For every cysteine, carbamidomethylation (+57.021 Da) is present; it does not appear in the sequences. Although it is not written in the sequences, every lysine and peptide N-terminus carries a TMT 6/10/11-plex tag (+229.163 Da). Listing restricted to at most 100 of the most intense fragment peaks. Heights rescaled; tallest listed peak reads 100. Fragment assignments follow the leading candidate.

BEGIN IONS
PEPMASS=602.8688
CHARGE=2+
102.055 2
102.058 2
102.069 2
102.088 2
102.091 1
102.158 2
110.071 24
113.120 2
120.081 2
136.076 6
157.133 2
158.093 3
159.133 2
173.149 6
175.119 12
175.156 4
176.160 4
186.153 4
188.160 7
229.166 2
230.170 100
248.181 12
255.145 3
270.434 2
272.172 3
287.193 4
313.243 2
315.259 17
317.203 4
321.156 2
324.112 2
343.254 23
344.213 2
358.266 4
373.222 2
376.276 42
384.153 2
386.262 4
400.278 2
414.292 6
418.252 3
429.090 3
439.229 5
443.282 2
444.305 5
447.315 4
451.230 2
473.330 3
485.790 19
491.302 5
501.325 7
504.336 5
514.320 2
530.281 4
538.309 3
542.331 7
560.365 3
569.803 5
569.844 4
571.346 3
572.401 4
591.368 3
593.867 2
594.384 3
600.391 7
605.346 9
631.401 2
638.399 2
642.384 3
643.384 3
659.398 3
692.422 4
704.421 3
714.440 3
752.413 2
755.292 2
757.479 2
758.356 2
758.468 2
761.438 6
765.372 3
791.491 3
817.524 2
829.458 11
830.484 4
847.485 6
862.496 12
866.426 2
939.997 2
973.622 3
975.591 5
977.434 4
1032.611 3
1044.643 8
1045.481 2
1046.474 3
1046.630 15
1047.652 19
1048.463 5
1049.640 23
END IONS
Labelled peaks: 376.276 (y1 +K), 491.302 (y2 +D), 605.346 (y3 +N), 704.421 (y4 +V), 761.438 (y5 +G), 862.496 (y6 +T), 343.254 (b1 +L), 444.305 (b2 +T), 501.325 (b3 +G), 600.391 (b4 +V), 714.440 (b5 +N), 829.458 (b6 +D), 358.266 (y1-H2O), 315.259 (a1), 473.330 (a3), 572.401 (a4), 593.867 (parent-H2O++), 230.170 (cleaved tag)
Leading candidate: LTGVNDK [confident, 99%]
Elemental formula: C47[13C]8H95N11[15N]2O16
Calculated mass: 1203.7229 Da
Precursor error: +0.1 ppm
Explained intensity: 42%
Bond coverage: 6 of 6
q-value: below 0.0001
From protein: Golgi SNAP receptor complex member 1 (Gosr1, Q62931)
Residues: 81-87
Residues the ladder does not order: none

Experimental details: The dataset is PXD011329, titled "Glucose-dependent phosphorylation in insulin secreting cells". Taxon: Rattus norvegicus. The study asks how glucose stimulation changes protein phosphorylation and kinase activity over time in insulin-secreting rat beta-cells. INS-1E cells were exposed to high glucose (16.7 mM) or kept at low glucose (2.5 mM) for 5, 30 and 60 min. Samples were TMT10plex-multiplexed, so each run holds several conditions, and both phospho-enriched and non-enriched fractions were analysed. Experimental condition: strain: INS-1E; material: cell lysate; medium: Krebs-Ringer bicarbonate HEPES buffer; multiplexed conditions: high glucose 16.7 mM and low glucose 2.5 mM at 5, 30 and 60 min. The sample was digested using trypsin. Instrument = LTQ Orbitrap Elite.